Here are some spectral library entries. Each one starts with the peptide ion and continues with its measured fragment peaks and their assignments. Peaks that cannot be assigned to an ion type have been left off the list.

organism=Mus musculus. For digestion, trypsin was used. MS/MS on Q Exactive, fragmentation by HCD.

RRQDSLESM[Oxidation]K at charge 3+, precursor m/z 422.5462
• 102.0550	122 [imm. E]
• 129.1021	705 [y1-H2O+]
• 130.0862	297 [y1-NH3+]
• 147.1125	252 [y1+]
• 221.1373	44 [b3++]
• 270.1373	77 [b4-NH3++]
• 278.6509	999 [b4++]
• 313.2089	40 [b2+]
• 317.1811	91 [y3-CH4SO+]
• 322.1666	104 [b5++]
• 378.7094	184 [b6++]
• 381.1793	63 [y3+]
• 401.2142	719 [precursor-CH4SO+++]
• 443.2303	610 [b7++]
• 446.2235	50 [y4-CH4SO+]
• 477.7415	338 [b8-H2O++]
• 486.7468	611 [b8++]
• 510.2236	35 [y4+]
• 539.2665	90 [b4-NH3+]
• 560.2613	43 [b9++]
• 626.2983	73 [b5-NH3+]
• 646.3398	99 [y6-CH4SO+]
• 739.3832	59 [b6-NH3+]
• 868.4194	48 [b7-NH3+]
Confidence: very high, 99%

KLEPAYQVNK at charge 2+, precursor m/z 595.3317
• 84.0446	45 [imm. E-H2O]
• 84.0809	999 [imm. K-NH3]
• 86.0965	109 [imm. L/I]
• 101.0709	50 [imm. Q]
• 101.1072	87 [a1+]
• 129.1017	969 [y1-H2O+]
• 130.0856	88 [y1-NH3+]
• 136.0750	126 [imm. Y]
• 147.1119	102 [y1+]
• 224.1740	84 [b2-H2O+]
• 225.1587	58 [b2-NH3+]
• 242.1849	63 [b2+]
• 244.1279	80 [y2-NH3+]
• 261.1546	167 [y2+]
• 332.1587	89 [internal-PAY]
• 353.2170	153 [b3-H2O+]
• 354.2007	45 [b3-NH3+]
• 360.2228	95 [y3+]
• 363.1654	37 [internal-AYQ]
• 371.2278	143 [b3+]
• 460.2172	207 [internal-PAYQ]
• 471.2545	52 [y4-NH3+]
• 488.2823	65 [y4+]
• 539.3162	49 [b5+]
• 559.2858	108 [internal-PAYQV]
• 651.3442	78 [y5+]
• 673.3279	36 [internal-PAYQVN]
• 702.3784	36 [b6+]
• 722.3812	51 [y6+]
• 802.4080	44 [y7-NH3+]
• 819.4321	411 [y7+]
• 830.4368	51 [b7+]
• 929.5048	34 [b8+]
• 930.4623	73 [y8-H2O+]
• 948.4756	116 [y8+]
• 1061.5604	63 [y9+]
Confidence: very high, 99%

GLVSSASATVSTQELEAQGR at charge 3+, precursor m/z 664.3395
• 143.1173	747 [a2+]
• 171.1120	691 [b2+]
• 175.1182	682 [y1+]
• 232.1390	281 [y2+]
• 270.1806	350 [b3+]
• 414.2137	230 [y4-NH3+]
• 431.2354	989 [y4+]
• 560.2750	999 [y5+]
• 802.4022	875 [y7+]
• 930.4587	596 [y8+]
• 1031.5078	345 [y9+]
• 1118.5399	767 [y10+]
• 1217.6145	229 [y11+]
• 1318.6538	242 [b14+]
Confidence: very high, 99%